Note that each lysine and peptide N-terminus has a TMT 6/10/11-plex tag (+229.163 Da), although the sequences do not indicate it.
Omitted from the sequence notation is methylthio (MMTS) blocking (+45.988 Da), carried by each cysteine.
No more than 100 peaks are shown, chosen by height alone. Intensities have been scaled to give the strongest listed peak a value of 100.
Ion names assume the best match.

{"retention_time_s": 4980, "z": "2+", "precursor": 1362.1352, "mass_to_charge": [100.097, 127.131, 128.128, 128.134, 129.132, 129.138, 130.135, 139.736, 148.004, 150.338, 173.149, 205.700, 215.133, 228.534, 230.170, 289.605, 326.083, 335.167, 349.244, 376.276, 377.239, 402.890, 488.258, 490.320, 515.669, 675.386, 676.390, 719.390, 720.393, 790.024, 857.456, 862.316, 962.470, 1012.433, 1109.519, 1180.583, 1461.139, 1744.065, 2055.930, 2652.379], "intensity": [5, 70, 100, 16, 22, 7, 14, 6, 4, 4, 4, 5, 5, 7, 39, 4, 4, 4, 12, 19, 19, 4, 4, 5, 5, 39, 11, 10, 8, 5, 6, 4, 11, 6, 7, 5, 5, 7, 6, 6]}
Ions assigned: 127.13: tag reporter, 128.13: tag reporter, 128.13: tag reporter, 129.13: tag reporter, 129.14: tag reporter, 130.14: tag reporter, 230.17: tag ion, 349.24: a1, 376.28: y1, 377.24: b1, 490.32: b2, 675.39: y4, 676.39: y4 iso1, 719.39: b5, 720.39: b5 iso1, 962.47: b8, 1109.52: y8, 1180.58: b10
Proposed peptide: FLGGDAGDAFDGFDFGDDPSDK (confidence 90%)
Modifications: only the fixed ones
Error: +4.3 ppm
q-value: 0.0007
From protein: Fibrinogen gamma chain (FGG, A0A5F9CEA5)
Position in protein: 307-328
Taxon: Oryctolagus cuniculus
Order taken from the database: G3-D5, A6-D8, A9-F10, D11-D14, F15-D18, P19-D21

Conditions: The sample originates from Oryctolagus cuniculus. LV myocardium lysed in SDC/urea, TCEP/MMTS, acetone precipitation, Lys-C/trypsin digestion, TMT 10-plex labelling and pooling, high-pH reversed-phase fractionation, microflow (HALO C18, 1 mm) or nanoflow LC on Q Exactive Plus, positive mode MS2. Sample details: strain: New Zealand White; material: left ventricular myocardium; tmt channels: daunorubicin-treated and saline control, 3 animals each. Protease used: trypsin. Peptides were fragmented with HCD.